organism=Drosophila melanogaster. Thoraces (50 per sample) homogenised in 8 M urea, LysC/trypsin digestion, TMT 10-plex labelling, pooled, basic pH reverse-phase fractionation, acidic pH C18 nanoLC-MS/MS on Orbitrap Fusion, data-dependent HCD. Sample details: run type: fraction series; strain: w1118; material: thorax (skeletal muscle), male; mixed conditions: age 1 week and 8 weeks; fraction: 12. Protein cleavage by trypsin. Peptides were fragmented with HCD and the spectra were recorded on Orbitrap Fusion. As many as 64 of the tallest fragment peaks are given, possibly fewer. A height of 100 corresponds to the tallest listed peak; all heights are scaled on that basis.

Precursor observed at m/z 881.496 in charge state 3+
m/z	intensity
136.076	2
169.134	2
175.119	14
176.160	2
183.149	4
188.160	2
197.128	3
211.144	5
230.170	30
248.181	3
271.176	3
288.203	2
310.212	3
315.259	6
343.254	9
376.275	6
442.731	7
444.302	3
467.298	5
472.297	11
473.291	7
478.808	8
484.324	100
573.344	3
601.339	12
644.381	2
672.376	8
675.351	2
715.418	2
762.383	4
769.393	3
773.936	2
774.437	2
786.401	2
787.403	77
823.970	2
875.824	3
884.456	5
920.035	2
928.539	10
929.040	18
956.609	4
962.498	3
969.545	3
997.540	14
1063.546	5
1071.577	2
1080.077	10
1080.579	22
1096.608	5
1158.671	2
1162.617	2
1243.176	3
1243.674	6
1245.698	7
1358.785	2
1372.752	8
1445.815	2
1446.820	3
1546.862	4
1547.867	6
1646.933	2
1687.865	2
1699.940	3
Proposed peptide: [TMT6plex]-LEEADPLVTSLSSDK[TMT6plex]DPVLR
Conf.: almost certain
Also possible: none
Formula: C110[13C]8H198N26[15N]2O39; Calculated mass: 2641.4580 Da; Backbone bonds with an ion: 16 of 19; From protein: 26S proteasome non-ATPase regulatory subunit 1 (Rpn2, Q9V3P6); Location: 575-594; Protein's organism: Drosophila melanogaster; Neutral mass: 2641.466 Da
Annotated peaks: 484.324 -> y4 | 787.403 -> b5 | 230.170 -> cleaved tag | 1080.579 -> b16^2 iso1 | 929.040 -> y15^2 iso1 | 175.119 -> y1 | 997.540 -> b7 | 601.339 -> b3 | 472.297 -> b2 | 928.539 -> y15^2 | 1080.077 -> b16^2 | 343.254 -> b1 | 672.376 -> b4 | 478.808 -> y6^2 | 473.291 -> DK[TMT6plex] internal | 1245.698 -> y9 | 315.259 -> a1 | 1547.867 -> y12 iso1 | 467.298 -> y4-NH3 | 1096.608 -> b8 | 211.144 -> PL internal | 884.456 -> b6 | 183.149 -> PL-CO internal | 1546.862 -> y12 | 956.609 -> y6 | 271.176 -> y2-NH3 | 573.344 -> a3 | 1446.820 -> y11 iso1 | 197.128 -> PV internal | 310.212 -> PLV internal | 769.393 -> b5-H2O | 444.302 -> a2 | 875.824 -> parent-NH3^3 | 969.545 -> a7 | 1445.815 -> y11 | 288.203 -> y2 | 774.437 -> y12^2 iso1 | 675.351 -> SDK[TMT6plex]D internal | 169.134 -> PV-CO internal | 1158.671 -> y8 | 644.381 -> a4 | 1358.785 -> y10 | 773.936 -> y12^2